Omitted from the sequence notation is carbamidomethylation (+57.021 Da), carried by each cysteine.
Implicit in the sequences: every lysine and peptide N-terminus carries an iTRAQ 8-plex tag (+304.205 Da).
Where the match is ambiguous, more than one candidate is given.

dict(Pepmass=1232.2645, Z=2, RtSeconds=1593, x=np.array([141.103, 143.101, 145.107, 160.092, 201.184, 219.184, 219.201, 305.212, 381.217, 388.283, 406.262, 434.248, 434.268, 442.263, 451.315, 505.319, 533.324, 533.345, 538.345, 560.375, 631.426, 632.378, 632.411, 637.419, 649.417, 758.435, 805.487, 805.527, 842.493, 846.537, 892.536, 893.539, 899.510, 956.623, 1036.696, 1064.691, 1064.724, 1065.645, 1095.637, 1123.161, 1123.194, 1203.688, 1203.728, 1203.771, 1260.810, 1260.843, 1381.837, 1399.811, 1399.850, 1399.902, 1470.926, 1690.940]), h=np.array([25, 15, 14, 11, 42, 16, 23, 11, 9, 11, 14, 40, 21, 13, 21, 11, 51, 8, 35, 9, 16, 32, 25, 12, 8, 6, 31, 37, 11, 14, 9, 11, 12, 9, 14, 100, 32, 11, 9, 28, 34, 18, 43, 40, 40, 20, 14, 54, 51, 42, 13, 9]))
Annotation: tag ion = 305.21, a1 = 406.26, b1 = 434.25, y1 = 451.32, b2 = 533.32, y2 = 538.35, y3 = 637.42, y6 = 892.54, a4 = 1036.70, b4 = 1064.69, y9 = 1203.73, b6 = 1260.81, y11-H2O = 1381.84, y11 = 1399.85, b8 = 1470.93
Ranked matches:
1) EVVKPVPITSPAVSK - 99%
Modified residues: only the fixed ones; Precursor mass error: -3.9 ppm; Matched intensity: 39%; Backbone bonds with an ion: 9 of 14; Protein match: PDZ and LIM domain protein 5 (Pdlim5, Q8CI51); Location: 102-116; Protein's organism: Mus musculus; Neutral mass: 2462.514 Da; Order not shown by the fragments: V3-K4, P5-V6, P7-I8, S10-A12

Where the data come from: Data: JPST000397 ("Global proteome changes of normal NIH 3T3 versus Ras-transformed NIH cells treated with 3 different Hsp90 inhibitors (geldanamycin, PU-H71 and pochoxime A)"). The sample comes from Mus musculus. Experimental condition: material: cultured fibroblast cells; time: 24 h treatment; medium: DMEM with 10% fetal bovine serum; mixed in run: normal NIH-3T3 and Ras-transformed NIH-3T3 cells treated with vehicle (DMSO), geldanamycin, PU-H71 or pochoxime A. Proteins were subjected to digestion with trypsin. Recorded on TripleTOF 5600.